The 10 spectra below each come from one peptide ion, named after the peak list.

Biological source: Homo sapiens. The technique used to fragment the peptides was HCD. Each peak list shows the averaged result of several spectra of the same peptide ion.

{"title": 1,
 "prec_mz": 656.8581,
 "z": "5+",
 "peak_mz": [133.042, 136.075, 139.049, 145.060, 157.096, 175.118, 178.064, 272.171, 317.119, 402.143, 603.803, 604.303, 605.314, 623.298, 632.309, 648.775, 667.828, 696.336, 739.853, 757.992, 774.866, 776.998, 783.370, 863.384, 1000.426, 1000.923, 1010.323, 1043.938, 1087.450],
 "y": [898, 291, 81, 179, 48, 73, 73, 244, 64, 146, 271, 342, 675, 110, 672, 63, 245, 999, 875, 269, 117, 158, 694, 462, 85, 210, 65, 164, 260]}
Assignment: C[Carbamidomethyl]GPSSGSC[Carbamidomethyl]C[Carbamidomethyl]GPSSGGC[Carbamidomethyl]C[Carbamidomethyl]SSGAGGC[Carbamidomethyl]SLSHHRPR, 90%
Mods: carbamidomethylation on C1, carbamidomethylation on C8, carbamidomethylation on C9, carbamidomethylation on C16, carbamidomethylation on C17 and carbamidomethylation on C24
Monoisotopic mass: 3279.2539 Da
From protein: Late cornified envelope protein 2C (LCE2C, Q5TA81)
Protein positions: 48-79
Identified fragments:
175.118 → y1
272.171 → y2
603.803 → y10^2+
632.309 → y11^2+
667.828 → y12^2+
696.336 → y13^2+
739.853 → y14^2+
783.370 → y15^2+
863.384 → y16^2+
1000.426 → y19^2+
1043.938 → y20^2+
1087.450 → y21^2+
402.143 → b4
623.298 → y11-H2O^2+
133.042 → a1
145.060 → SG internal
604.303 → y10^2+ 13C

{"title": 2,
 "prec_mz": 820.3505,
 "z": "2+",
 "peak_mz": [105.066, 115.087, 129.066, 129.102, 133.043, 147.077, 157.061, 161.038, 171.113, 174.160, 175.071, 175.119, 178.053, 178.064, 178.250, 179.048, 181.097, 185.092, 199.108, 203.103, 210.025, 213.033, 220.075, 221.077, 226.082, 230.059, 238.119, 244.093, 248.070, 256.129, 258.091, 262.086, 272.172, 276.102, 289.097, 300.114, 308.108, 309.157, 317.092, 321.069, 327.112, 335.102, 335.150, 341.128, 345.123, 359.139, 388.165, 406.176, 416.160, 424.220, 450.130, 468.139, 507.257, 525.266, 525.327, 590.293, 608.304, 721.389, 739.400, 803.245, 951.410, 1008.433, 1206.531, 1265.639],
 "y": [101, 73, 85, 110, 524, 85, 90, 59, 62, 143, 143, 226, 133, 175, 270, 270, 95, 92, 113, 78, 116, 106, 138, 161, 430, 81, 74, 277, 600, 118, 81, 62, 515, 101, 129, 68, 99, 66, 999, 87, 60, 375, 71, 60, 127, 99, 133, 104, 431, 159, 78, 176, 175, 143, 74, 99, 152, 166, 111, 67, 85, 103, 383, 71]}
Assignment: SC[Carbamidomethyl]SVPTGPATTIC[Carbamidomethyl]SSD, 99%
Mods: carbamidomethylation on C2 and carbamidomethylation on C13
Monoisotopic mass: 1638.6865 Da
From protein: Keratin-associated protein 3-2 (KRTAP3-2, Q9BYR7)
Protein positions: 8-23
Identified fragments:
221.077 → y2
308.108 → y3
468.139 → y4
951.410 → y9
1008.433 → y10
1206.531 → y12
248.070 → b2
335.102 → b3
450.130 → y4-H2O
230.059 → b2-H2O
317.092 → b3-H2O
416.160 → b4-H2O
220.075 → a2
238.119 → PTG-H2O internal
256.129 → PTG internal
424.220 → PTGPA internal
525.266 → PTGPAT internal
133.043 → immonium C(cam)

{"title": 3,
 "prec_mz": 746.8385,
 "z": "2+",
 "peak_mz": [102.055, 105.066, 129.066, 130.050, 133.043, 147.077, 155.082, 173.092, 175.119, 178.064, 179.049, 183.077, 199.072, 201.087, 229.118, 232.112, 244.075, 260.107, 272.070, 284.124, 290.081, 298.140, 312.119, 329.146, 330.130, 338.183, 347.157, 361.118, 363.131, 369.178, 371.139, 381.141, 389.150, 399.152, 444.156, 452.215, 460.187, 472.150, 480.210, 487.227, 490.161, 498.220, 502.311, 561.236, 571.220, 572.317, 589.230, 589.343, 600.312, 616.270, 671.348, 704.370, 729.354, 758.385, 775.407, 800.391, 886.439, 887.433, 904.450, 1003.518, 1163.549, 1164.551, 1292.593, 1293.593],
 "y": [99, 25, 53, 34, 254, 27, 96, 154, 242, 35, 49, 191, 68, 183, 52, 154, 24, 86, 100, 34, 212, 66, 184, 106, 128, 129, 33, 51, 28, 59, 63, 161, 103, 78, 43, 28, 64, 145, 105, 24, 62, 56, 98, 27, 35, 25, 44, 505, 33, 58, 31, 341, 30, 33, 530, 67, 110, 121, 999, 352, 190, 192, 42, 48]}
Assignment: EAEC[Carbamidomethyl]VEANSGRLAS, 90%
Mods: carbamidomethylation on C4
Monoisotopic mass: 1491.6624 Da
Identified fragments:
704.370 → y7
775.407 → y8
904.450 → y9
1003.518 → y10
1163.549 → y11
1292.593 → y12
201.087 → b2
330.130 → b3
490.161 → b4
589.230 → b5
572.317 → y6-H2O
758.385 → y8-NH3
886.439 → y9-H2O
183.077 → b2-H2O
312.119 → b3-H2O
472.150 → b4-H2O
571.220 → b5-H2O
102.055 → a1
173.092 → a2
561.236 → a5
229.118 → VE internal
232.112 → C[Carbamidomethyl]V-CO internal
260.107 → C[Carbamidomethyl]V internal
272.070 → EC[Carbamidomethyl]-H2O internal
290.081 → EC[Carbamidomethyl] internal
361.118 → AEC[Carbamidomethyl] internal
371.139 → EC[Carbamidomethyl]V-H2O internal
389.150 → EC[Carbamidomethyl]V internal
460.187 → AEC[Carbamidomethyl]V internal
133.043 → immonium C(cam)
887.433 → y9-H2O 13C
1164.551 → y11 13C
1293.593 → y12 13C

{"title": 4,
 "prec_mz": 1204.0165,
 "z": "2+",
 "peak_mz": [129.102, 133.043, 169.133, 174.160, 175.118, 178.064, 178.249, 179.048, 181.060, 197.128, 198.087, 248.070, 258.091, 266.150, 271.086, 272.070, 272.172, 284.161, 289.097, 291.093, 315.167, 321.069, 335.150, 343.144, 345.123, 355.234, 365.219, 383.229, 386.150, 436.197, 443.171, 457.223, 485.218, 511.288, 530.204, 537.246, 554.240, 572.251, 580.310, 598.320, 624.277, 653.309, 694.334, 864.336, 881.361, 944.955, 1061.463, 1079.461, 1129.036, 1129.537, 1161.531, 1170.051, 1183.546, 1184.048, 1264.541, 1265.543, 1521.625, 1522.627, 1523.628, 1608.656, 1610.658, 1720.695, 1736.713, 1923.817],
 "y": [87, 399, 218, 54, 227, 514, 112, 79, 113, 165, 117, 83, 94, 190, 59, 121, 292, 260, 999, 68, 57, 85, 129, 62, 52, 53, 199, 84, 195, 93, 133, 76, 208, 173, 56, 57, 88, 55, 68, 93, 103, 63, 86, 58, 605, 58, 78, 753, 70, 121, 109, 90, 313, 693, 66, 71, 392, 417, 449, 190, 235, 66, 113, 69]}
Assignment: C[Carbamidomethyl]QPVSVQSPC[Carbamidomethyl]GQPTPC[Carbamidomethyl]STTC[Carbamidomethyl]R, 99%
Mods: carbamidomethylation on C1, carbamidomethylation on C10, carbamidomethylation on C16 and carbamidomethylation on C20
Monoisotopic mass: 2406.0185 Da
From protein: Keratin-associated protein 2-2 (KRTAP2-2, Q9BYT5)
Protein positions: 99-119
Identified fragments:
175.118 → y1
335.150 → y2
436.197 → y3
537.246 → y4
624.277 → y5
881.361 → y7
1079.461 → y9
1264.541 → y11
1521.625 → y13
1608.656 → y14
1736.713 → y15
289.097 → b2
386.150 → b3
485.218 → b4
572.251 → b5
864.336 → y7-NH3
271.086 → b2-H2O
272.070 → b2-NH3
554.240 → b5-H2O
653.309 → b6-H2O
133.043 → a1
457.223 → a4
169.133 → PV-CO internal
197.128 → PV internal
248.070 → C[Carbamidomethyl]S internal
258.091 → PC[Carbamidomethyl] internal
266.150 → PVS-H2O internal
284.161 → PVS internal
315.167 → SVQ internal
345.123 → SPC[Carbamidomethyl] internal
383.229 → PVSV internal
443.171 → PC[Carbamidomethyl]GQ internal
511.288 → PVSVQ internal
598.320 → PVSVQS internal
1265.543 → y11 13C
1522.627 → y13 13C
1523.628 → y13 13C2

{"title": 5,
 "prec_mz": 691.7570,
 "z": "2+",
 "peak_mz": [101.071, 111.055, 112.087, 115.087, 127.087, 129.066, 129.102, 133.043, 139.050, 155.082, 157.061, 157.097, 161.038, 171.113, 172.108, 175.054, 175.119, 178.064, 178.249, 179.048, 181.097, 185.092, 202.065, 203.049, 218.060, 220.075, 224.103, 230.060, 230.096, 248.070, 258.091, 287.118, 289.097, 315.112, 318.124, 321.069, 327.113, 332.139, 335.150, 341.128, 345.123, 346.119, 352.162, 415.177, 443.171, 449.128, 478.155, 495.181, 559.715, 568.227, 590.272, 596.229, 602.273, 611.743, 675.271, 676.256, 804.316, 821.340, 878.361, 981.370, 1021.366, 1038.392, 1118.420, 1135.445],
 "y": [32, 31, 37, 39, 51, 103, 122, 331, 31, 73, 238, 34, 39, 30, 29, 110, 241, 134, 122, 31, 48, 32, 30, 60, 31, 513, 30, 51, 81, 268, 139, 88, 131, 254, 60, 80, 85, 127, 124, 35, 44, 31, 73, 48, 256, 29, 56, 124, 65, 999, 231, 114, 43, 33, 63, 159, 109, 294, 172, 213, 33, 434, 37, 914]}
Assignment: C[Carbamidomethyl]SPGC[Carbamidomethyl]QPTC[Carbamidomethyl]C[Carbamidomethyl]R, 99%
Mods: carbamidomethylation on C1, carbamidomethylation on C5, carbamidomethylation on C9 and carbamidomethylation on C10
Monoisotopic mass: 1381.4995 Da
From protein: Keratin-associated protein 9-6 (KRTAP9-6, A8MVA2)
Protein positions: 5-15
Identified fragments:
175.119 → y1
335.150 → y2
495.181 → y3
596.229 → y4
821.340 → y6
981.370 → y7
1038.392 → y8
1135.445 → y9
568.227 → y9^2+
611.743 → y10^2+
248.070 → b2
345.123 → b3
318.124 → y2-NH3
478.155 → y3-NH3
675.271 → y5-H2O
676.256 → y5-NH3
804.316 → y6-NH3
1021.366 → y8-NH3
1118.420 → y9-NH3
559.715 → y9-NH3^2+
230.060 → b2-H2O
327.113 → b3-H2O
133.043 → a1
220.075 → a2
127.087 → PG-CO internal
155.082 → PG internal
157.097 → SP-CO internal
185.092 → SP internal
218.060 → GC[Carbamidomethyl] internal
289.097 → C[Carbamidomethyl]Q internal
315.112 → PGC[Carbamidomethyl] internal
321.069 → C[Carbamidomethyl]C[Carbamidomethyl] internal
346.119 → GC[Carbamidomethyl]Q internal
443.171 → PGC[Carbamidomethyl]Q internal
101.071 → immonium Q
112.087 → immonium R-NH3

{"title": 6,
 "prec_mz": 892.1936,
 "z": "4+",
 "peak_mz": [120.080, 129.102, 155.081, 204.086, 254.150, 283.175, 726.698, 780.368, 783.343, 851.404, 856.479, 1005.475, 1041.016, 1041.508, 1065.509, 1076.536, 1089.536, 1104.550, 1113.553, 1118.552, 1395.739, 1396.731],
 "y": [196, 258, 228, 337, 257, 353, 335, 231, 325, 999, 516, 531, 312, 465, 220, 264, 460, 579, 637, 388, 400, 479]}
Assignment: VVDQHGSGAPGVVQGPPC[Carbamidomethyl]SNGGLPGKPC[Carbamidomethyl]PPITSVDK, 90%
Mods: carbamidomethylation on C18 and carbamidomethylation on C28
Monoisotopic mass: 3564.7453 Da
From protein: Corneodesmosin (CDSN, Q15517)
Protein positions: 256-291
Identified fragments:
856.479 → y8
1113.553 → y10
1395.739 → y13
1041.016 → y20^2+
1089.536 → y21^2+
726.698 → y21^3+
780.368 → b8
851.404 → b9
1005.475 → b11
1104.550 → b12
129.102 → y1-H2O
155.081 → PG internal
254.150 → PGV internal
283.175 → PGK internal
1041.508 → y20^2+ 13C
1396.731 → y13 13C

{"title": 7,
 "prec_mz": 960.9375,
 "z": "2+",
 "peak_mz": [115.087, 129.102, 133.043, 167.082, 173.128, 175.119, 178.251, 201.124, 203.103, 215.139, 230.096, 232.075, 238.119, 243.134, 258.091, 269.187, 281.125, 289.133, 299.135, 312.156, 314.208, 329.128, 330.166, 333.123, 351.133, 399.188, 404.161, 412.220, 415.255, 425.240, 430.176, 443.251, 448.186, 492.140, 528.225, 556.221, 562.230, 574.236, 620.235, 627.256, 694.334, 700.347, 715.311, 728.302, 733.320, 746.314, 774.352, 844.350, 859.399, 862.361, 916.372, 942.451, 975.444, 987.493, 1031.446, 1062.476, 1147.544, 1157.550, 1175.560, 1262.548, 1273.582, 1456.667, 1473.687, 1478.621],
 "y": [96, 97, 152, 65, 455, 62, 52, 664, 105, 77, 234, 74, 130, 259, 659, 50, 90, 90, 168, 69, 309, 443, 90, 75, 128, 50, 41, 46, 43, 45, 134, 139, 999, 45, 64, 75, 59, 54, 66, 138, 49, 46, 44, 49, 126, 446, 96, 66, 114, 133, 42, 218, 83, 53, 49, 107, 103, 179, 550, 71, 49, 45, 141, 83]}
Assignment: SLLESEDC[Carbamidomethyl]KLPSNPC[Carbamidomethyl]AT, 99%
Mods: carbamidomethylation on C8 and carbamidomethylation on C15
Monoisotopic mass: 1919.8605 Da
Identified fragments:
351.133 → y3
448.186 → y4
562.230 → y5
746.314 → y7
859.399 → y8
987.493 → y9
1262.548 → y11
1478.621 → y13
201.124 → b2
314.208 → b3
443.251 → b4
774.352 → b7
1062.476 → b9
1175.560 → b10
1473.687 → b13
333.123 → y3-H2O
430.176 → y4-H2O
728.302 → y7-H2O
425.240 → b4-H2O
916.372 → b8-H2O
1157.550 → b10-H2O
1456.667 → b13-NH3
173.128 → a2
415.255 → a4
215.139 → LE-CO internal
230.096 → PC[Carbamidomethyl]-CO internal
232.075 → C[Carbamidomethyl]A internal
243.134 → LE internal
258.091 → PC[Carbamidomethyl] internal
281.125 → PSN-H2O internal
289.133 → C[Carbamidomethyl]K internal
299.135 → PSN internal
312.156 → LES-H2O internal
329.128 → PC[Carbamidomethyl]A internal
330.166 → LES internal
404.161 → DC[Carbamidomethyl]K internal
412.220 → LPSN internal
492.140 → SEDC[Carbamidomethyl] internal
556.221 → PSNPC[Carbamidomethyl] internal
627.256 → PSNPC[Carbamidomethyl]A internal
133.043 → immonium C(cam)

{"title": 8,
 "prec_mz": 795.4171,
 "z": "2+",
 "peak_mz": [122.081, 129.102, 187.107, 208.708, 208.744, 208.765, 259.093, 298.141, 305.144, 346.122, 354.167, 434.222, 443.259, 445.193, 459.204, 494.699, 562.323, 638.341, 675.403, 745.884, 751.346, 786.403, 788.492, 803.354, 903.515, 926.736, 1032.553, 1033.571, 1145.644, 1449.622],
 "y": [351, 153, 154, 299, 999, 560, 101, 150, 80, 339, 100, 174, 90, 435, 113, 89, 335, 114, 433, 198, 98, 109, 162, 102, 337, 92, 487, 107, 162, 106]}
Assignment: VSEEIEDIIKKGET, 99%
Mods: none
Monoisotopic mass: 1588.8196 Da
From protein: Gamma-glutamylcyclotransferase (GGCT, O75223)
Protein positions: 172-185
Identified fragments:
434.222 → y4
562.323 → y5
675.403 → y6
788.492 → y7
903.515 → y8
1032.553 → y9
1145.644 → y10
745.884 → y13^2+
187.107 → b2
445.193 → b4
443.259 → y8-H2O^2+
298.141 → b3-H2O
786.403 → precursor-H2O^2+
259.093 → EE internal
346.122 → SEE internal
459.204 → SEEI internal
1033.571 → y9 13C

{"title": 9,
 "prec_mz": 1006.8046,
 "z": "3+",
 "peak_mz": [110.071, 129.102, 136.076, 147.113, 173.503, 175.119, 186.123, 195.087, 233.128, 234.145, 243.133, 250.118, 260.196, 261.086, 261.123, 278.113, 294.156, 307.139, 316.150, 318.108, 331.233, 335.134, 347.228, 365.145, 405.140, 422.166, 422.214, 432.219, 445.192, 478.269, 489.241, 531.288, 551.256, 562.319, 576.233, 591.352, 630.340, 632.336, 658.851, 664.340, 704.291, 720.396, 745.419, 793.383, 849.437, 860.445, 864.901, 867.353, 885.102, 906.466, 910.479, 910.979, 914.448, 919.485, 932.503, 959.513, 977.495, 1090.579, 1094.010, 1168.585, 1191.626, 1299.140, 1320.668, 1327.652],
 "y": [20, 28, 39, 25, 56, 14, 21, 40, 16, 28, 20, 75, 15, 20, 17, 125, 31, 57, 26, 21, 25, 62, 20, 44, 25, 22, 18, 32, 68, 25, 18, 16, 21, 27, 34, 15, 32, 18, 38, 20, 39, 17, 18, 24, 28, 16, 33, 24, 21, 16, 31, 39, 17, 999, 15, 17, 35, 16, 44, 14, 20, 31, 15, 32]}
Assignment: DNLTMEKSDLEMQYETLQEELM[Oxidation]ALK, 90%
Mods: oxidation on M22
Monoisotopic mass: 3017.3919 Da
From protein: Keratin, type I cytoskeletal 9 (KRT9, P35527)
Protein positions: 265-289
Identified fragments:
147.113 → y1
260.196 → y2
331.233 → y3
478.269 → y4
591.352 → y5
720.396 → y6
849.437 → y7
977.495 → y8
1090.579 → y9
1191.626 → y10
1320.668 → y11
1094.010 → y18^2+
704.291 → b6
129.102 → y1-H2O
136.076 → immonium Y

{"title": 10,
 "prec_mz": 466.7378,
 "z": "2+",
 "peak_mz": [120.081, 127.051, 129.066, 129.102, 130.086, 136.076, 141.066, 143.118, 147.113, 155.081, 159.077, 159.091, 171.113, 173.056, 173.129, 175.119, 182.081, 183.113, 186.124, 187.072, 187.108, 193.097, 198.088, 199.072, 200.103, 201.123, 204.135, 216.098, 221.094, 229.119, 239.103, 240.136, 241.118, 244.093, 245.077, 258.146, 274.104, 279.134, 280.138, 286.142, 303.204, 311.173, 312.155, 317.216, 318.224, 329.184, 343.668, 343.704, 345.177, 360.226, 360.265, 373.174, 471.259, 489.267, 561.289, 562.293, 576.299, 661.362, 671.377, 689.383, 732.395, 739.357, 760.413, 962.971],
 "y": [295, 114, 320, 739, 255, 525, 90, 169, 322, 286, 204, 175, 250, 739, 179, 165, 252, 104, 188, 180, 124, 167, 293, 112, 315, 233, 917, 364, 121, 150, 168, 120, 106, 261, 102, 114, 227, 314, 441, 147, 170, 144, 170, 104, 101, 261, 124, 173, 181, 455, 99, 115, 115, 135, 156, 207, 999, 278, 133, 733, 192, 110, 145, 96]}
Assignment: GDALSEGVGK, 99%
Mods: none
Monoisotopic mass: 931.4611 Da
From protein: Dermokine (DMKN, Q6E0U4)
Protein positions: 44-53
Identified fragments:
147.113 → y1
204.135 → y2
303.204 → y3
360.226 → y4
489.267 → y5
576.299 → y6
689.383 → y7
760.413 → y8
173.056 → b2
244.093 → b3
129.102 → y1-H2O
130.086 → y1-NH3
186.124 → y2-H2O
187.108 → y2-NH3
471.259 → y5-H2O
280.138 → y6-NH3^2+
671.377 → y7-H2O
216.098 → a3
159.077 → DA-CO internal
173.129 → LS-CO internal
183.113 → LS-H2O internal
187.072 → DA internal
201.123 → LS internal
274.104 → SEG internal
286.142 → EGV internal
373.174 → SEGV internal